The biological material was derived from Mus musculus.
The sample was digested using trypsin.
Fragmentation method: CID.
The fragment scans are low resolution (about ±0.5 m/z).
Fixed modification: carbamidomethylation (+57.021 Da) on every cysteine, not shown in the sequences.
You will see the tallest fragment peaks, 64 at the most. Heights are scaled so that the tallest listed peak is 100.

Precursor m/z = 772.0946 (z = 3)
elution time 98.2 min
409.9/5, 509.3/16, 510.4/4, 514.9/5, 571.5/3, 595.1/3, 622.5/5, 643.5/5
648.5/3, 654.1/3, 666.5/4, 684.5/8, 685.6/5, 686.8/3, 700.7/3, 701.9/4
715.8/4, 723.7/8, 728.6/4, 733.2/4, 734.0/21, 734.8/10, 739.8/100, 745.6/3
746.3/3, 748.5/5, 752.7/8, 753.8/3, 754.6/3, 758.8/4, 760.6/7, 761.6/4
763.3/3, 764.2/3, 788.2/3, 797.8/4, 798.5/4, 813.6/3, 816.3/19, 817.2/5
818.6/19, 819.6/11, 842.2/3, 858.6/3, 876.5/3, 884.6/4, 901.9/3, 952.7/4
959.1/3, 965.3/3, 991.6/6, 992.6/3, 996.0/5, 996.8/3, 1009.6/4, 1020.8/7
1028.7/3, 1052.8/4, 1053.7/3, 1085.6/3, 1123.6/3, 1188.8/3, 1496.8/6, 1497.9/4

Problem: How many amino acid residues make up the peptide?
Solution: Number of residues: 21.

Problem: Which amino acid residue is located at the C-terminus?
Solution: It is lysine (K).

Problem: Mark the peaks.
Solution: y4 at 509.3; y5 +I at 622.5; y7 +PV at 818.6; y9 +PL at 1028.7; y9 2+ at 514.9; y14 2+ at 816.3; b7 at 684.5; b10 +PPI at 991.6; b14 at 1496.8; b19 2+ at 1020.8; b7-H2O at 666.5; b12-H3PO4 at 1188.8; b13-H3PO4 2+ at 643.5; b15-H3PO4 2+ at 748.5; precursor-H3PO4 3+ at 739.8; y4 isotope at 510.4; y7 isotope at 819.6; b10 isotope at 992.6; b14 isotope at 1497.9

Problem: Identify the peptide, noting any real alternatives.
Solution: IPISTTAPPIQS[+79.9663]PLPVIPHQK
Probability correct: 0.95

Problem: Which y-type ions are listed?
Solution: y4, y5, y7, y9 and y14.

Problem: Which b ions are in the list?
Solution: b7, b10, b14 and b19.